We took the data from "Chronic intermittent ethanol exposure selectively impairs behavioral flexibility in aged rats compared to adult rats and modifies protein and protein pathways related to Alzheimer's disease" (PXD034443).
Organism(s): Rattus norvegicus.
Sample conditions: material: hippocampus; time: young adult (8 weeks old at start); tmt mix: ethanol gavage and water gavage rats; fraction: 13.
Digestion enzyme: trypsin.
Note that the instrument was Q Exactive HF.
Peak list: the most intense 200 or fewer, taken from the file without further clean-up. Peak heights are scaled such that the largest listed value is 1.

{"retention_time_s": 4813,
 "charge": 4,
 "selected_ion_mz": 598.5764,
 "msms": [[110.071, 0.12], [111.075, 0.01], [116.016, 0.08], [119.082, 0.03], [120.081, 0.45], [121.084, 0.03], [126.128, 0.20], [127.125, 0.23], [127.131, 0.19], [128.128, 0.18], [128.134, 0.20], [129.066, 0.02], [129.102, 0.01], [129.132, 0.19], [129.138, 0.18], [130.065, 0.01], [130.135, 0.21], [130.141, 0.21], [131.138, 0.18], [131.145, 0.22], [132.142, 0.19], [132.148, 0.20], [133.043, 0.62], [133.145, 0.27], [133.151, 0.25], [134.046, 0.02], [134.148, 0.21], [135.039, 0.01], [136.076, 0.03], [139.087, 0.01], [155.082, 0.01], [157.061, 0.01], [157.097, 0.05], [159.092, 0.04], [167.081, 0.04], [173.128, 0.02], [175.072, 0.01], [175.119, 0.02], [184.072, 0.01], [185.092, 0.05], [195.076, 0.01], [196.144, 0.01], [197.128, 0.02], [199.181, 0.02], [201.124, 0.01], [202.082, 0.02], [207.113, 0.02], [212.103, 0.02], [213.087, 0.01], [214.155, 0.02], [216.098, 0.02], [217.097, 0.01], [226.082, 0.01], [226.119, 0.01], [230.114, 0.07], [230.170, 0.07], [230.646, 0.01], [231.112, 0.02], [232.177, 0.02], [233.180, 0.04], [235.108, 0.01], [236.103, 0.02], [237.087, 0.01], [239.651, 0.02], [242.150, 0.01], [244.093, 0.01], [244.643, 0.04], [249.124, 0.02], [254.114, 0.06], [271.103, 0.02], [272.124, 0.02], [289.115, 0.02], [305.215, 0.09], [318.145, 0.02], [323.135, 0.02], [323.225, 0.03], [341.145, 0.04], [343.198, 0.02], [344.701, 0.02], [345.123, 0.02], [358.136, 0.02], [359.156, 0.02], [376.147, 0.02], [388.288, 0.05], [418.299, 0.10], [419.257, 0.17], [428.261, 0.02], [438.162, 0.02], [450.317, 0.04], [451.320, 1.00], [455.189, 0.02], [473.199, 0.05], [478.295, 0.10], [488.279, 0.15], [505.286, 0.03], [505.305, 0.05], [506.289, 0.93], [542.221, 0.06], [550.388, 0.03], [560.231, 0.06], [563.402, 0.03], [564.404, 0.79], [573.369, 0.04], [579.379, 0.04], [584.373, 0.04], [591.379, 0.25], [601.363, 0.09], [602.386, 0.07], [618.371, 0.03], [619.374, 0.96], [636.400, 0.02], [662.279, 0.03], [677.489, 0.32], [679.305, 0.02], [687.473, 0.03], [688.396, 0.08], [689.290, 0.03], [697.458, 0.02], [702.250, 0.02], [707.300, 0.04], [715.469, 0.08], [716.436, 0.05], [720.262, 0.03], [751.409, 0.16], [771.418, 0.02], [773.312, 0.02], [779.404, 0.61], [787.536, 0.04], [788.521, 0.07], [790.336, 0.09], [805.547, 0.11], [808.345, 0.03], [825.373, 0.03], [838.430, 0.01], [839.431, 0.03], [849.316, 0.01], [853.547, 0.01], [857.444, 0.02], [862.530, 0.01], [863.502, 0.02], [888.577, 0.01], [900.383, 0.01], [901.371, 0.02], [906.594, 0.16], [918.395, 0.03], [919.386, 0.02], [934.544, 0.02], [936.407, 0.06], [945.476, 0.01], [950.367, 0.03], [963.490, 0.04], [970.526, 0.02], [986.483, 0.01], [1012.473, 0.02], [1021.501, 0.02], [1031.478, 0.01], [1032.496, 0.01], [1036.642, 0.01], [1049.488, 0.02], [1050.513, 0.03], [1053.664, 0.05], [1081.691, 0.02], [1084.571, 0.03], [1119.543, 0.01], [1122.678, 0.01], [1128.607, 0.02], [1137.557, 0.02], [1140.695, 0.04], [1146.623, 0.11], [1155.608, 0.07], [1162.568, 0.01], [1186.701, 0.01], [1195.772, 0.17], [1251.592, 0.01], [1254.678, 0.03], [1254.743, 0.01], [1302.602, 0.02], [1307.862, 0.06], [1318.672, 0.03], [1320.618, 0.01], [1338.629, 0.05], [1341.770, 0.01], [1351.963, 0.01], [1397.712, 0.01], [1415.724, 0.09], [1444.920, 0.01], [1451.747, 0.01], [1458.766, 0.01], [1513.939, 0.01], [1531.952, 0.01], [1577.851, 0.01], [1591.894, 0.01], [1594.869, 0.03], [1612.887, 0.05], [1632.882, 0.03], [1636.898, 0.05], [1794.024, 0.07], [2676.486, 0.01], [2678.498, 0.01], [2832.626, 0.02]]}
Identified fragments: y1 +K[TMTpro] = 451.320; y2 +L = 564.404; y3 +L = 677.489; y4 +Q = 805.547; y5 +T = 906.594; y6 +F = 1053.664; y7 +S = 1140.695; y8 +N = 1254.743; y9 +S = 1341.770; y12 +PSS = 1612.887; b1 +[TMTpro]-N = 419.257; b2 +S = 506.289; b3 +L = 619.374; b4 +C[Carbamidomethyl] = 779.404; b6 +PS = 963.490; b7 +S = 1050.513; b8 +S = 1137.557; b9 +N = 1251.592; b10 +S = 1338.629; y4-H2O = 787.536; y4-NH3 = 788.521; y5-H2O = 888.577; y6-NH3 = 1036.642; y7-H2O = 1122.678; y12-H2O = 1594.869; b2-H2O = 488.279; b3-H2O = 601.363; b6-H2O = 945.476; b8-H2O = 1119.543; b10-H2O = 1320.618; a2 = 478.295; a3 = 591.379; a4 = 751.409; int SS-H2O = 157.061; int PS-CO = 157.097; int PS-H2O = 167.081; int SL-CO = 173.128; int SS = 175.072; int SN-H2O = 184.072; int PS = 185.092; int SL = 201.124; int SN = 202.082; int SF-CO = 207.113; int TQ-H2O = 212.103; int QL-CO = 214.155; int SF-H2O = 217.097; int TQ = 230.114; int FT-H2O = 231.112; int SF = 235.108; int QL = 242.150; int FT = 249.124; int PSS-H2O = 254.114; int SSN-H2O = 271.103; int PSS = 272.124; int SSN = 289.115; int TQL = 343.198; int C[Carbamidomethyl]PS = 345.123; int PSSS = 359.156; int SSSN = 376.147; int PSSSN = 473.199; int PSSSNS = 560.231; imm(F) = 120.081; imm(C(cam)) = 133.043; whole tag = 305.215; reporter ion = 126.128; reporter ion = 127.125; reporter ion = 127.131; reporter ion = 128.128; reporter ion = 128.134; reporter ion = 129.132; reporter ion = 129.138; reporter ion = 130.135; reporter ion = 130.141; reporter ion = 131.138; reporter ion = 131.145; reporter ion = 132.142; reporter ion = 132.148; reporter ion = 133.145; reporter ion = 133.151; reporter ion = 134.148; imm(F) iso1 = 121.084; imm(C(cam)) iso1 = 134.046
Call: [TMTpro]-NSLC[Carbamidomethyl]PSSSNSFTQLLK[TMTpro] - 0.99
PTMs: a TMTpro tag on the N-terminus, carbamidomethylation on C4 and a TMTpro tag on K16
Formula: C91[13C]14H173N23[15N]4O33S
Error: +0.2 ppm
Share of listed intensity explained: 76%
Bonds covered: 14 of 15
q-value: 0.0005
Measured neutral mass: 2390.276 Da